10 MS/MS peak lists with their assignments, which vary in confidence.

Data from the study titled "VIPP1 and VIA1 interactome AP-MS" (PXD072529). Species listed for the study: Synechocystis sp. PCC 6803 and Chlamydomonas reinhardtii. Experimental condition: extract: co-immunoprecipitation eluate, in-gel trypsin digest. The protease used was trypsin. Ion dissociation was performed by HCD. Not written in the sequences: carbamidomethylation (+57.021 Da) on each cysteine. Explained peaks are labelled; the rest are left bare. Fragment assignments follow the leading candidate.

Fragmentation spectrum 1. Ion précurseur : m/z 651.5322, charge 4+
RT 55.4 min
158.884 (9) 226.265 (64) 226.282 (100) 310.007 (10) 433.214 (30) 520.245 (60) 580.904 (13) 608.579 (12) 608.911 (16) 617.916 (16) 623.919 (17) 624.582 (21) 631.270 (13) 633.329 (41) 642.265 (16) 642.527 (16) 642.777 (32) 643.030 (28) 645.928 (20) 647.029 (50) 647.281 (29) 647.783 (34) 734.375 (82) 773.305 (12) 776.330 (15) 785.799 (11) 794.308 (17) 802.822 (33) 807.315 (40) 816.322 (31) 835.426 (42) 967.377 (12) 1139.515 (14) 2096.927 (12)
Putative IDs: unassigned

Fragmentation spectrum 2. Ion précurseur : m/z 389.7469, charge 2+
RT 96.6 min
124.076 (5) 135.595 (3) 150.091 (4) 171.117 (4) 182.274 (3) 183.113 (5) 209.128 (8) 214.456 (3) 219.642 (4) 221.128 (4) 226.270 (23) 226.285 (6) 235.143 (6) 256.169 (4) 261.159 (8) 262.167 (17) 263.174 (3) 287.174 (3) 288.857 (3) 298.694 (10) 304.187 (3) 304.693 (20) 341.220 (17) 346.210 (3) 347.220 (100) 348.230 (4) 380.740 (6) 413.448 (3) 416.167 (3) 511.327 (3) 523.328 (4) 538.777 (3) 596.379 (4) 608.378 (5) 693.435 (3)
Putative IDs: not identified

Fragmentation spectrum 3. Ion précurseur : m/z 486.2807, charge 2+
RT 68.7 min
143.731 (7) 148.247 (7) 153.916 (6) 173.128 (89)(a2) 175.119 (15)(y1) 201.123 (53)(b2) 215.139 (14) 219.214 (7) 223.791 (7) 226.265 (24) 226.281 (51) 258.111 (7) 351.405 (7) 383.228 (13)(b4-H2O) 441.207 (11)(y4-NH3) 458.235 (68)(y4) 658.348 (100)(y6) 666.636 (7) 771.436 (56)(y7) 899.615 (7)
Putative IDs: {"SLISIPGER": 0.85}
Molecular formula: C42H74N12O14
Precursor error: +2.2 ppm
Order not fixed by the main ion series: S1-L2, S4-I5, P6-E8

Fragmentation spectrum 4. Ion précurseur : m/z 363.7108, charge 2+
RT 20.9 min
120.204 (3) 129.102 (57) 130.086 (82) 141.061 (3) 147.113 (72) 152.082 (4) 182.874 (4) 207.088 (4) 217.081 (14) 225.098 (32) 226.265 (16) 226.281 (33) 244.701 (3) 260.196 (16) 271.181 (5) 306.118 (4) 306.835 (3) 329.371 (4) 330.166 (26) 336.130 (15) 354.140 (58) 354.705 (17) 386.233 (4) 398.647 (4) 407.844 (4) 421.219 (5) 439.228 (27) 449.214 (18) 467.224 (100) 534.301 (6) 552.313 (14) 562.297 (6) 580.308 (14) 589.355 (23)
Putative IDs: none found

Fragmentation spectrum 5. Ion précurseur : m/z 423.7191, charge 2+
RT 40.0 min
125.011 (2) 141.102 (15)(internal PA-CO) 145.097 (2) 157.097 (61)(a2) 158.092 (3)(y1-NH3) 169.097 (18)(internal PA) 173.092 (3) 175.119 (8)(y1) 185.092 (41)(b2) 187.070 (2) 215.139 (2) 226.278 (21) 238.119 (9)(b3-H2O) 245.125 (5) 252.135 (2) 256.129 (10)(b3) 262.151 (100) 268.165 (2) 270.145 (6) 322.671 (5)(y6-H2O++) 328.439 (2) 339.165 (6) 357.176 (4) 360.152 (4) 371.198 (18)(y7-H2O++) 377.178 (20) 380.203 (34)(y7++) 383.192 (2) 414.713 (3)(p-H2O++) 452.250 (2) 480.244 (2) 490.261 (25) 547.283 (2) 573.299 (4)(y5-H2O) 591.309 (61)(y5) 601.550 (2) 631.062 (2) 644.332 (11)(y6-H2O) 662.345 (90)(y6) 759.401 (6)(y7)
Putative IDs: {"SPASSELR": 0.65}

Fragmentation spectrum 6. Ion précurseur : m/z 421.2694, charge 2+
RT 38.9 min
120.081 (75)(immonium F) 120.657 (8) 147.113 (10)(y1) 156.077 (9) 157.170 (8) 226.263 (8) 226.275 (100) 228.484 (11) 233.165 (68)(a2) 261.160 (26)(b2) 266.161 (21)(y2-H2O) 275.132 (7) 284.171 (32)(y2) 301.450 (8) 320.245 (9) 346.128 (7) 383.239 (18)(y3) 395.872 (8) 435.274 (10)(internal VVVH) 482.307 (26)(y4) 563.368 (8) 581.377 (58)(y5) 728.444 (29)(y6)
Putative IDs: {"LFVVVHK": 0.99}
Molecular formula: C42H68N10O8
Precursor error: +2.5 ppm
Order not fixed by the main ion series: none

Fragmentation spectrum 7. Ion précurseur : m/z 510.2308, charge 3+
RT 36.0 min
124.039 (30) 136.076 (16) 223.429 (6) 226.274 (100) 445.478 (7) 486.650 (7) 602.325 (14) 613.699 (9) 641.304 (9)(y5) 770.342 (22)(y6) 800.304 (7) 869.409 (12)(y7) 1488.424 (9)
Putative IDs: {"GM[Oxidation]GGAAQAVEEEAHR": 0.60}

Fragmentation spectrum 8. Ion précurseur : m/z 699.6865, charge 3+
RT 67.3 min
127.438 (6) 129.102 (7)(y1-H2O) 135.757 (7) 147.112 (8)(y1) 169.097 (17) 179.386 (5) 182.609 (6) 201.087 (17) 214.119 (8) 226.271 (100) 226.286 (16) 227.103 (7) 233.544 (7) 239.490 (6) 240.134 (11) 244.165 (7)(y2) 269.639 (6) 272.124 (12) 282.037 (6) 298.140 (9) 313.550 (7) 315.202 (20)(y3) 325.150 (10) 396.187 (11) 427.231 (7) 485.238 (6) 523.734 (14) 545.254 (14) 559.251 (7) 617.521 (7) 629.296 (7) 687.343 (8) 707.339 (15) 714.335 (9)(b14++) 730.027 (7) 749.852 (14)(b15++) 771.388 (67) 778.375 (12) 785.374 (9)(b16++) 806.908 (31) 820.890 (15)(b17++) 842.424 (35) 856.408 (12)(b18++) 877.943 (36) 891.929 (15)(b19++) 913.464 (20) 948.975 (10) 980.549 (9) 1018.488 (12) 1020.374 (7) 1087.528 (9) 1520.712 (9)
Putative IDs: {"DPTSETPASAAKRDAAAAAAPK": 0.90}
Molecular formula: C87H145N27O33
Precursor error: -5.8 ppm
Order not fixed by the main ion series: D1-D14

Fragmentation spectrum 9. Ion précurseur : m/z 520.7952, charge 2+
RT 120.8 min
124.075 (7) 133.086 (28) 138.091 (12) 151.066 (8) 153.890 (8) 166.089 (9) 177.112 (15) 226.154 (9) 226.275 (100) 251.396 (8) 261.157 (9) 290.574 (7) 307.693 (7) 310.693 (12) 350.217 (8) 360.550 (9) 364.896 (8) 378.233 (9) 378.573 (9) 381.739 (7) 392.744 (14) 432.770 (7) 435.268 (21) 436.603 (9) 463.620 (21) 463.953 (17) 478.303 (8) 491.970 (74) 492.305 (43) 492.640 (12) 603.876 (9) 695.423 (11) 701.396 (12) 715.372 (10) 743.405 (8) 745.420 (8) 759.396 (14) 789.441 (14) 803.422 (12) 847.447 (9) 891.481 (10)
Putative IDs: no peptide assigned

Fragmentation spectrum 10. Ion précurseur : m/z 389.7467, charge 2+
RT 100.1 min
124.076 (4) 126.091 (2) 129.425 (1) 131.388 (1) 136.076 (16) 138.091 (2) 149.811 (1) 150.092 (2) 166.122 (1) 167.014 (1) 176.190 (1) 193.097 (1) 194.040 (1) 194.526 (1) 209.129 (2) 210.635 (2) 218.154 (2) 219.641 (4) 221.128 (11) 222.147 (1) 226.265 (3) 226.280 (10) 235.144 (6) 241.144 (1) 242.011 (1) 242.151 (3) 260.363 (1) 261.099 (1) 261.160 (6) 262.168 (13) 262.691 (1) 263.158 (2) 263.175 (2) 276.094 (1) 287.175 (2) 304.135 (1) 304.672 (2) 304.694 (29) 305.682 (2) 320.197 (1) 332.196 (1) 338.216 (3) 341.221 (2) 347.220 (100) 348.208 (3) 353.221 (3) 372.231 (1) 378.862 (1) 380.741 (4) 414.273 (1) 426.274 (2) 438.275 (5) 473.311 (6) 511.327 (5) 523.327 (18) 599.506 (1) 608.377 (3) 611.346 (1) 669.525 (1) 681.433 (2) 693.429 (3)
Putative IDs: unknown